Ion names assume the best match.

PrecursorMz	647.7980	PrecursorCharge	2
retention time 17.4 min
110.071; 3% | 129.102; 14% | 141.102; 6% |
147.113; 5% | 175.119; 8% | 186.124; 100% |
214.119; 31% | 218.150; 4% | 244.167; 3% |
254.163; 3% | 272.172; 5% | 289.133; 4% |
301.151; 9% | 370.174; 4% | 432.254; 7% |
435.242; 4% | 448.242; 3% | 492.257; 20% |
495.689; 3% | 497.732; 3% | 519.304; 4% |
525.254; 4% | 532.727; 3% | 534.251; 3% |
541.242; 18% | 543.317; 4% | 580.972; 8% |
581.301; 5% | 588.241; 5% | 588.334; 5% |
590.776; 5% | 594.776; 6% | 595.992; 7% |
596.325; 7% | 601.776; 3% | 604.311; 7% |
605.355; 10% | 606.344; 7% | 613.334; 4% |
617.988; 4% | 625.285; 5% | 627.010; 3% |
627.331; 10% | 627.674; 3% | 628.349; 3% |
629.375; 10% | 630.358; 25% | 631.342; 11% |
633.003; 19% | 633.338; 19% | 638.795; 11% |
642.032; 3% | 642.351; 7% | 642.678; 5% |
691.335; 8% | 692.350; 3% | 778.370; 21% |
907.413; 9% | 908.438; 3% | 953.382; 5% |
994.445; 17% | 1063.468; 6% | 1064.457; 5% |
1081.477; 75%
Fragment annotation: 186.124 is a2, 1081.477 is y10, 214.119 is b2, 778.370 is y7, 541.242 is y10 2+, 994.445 is y9, 129.102 is y1-H2O, 638.795 is prec-H2O 2+, 907.413 is y8, 301.151 is b3, 691.335 is y6, 432.254 is y3, 604.311 is y5, 1063.468 is y10-H2O, 590.776 is y11 2+, 147.113 is y1, 1064.457 is y10-NH3, 370.174 is b4-H2O, 532.727 is y10-NH3 2+
Interpretation: (cam)-GVSSESSGDREK
Posterior probability: 70%
Alternative assignments: other (confidence 30%)
Neutral mass: 1293.581 Da

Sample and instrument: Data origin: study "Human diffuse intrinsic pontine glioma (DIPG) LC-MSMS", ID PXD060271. Organism: Homo sapiens. Recorded for this sample: material: cells; extract: anti-Flag immunoprecipitation. The digest was prepared with trypsin. Acquisition details: instrument Q Exactive HF, fragmentation HCD.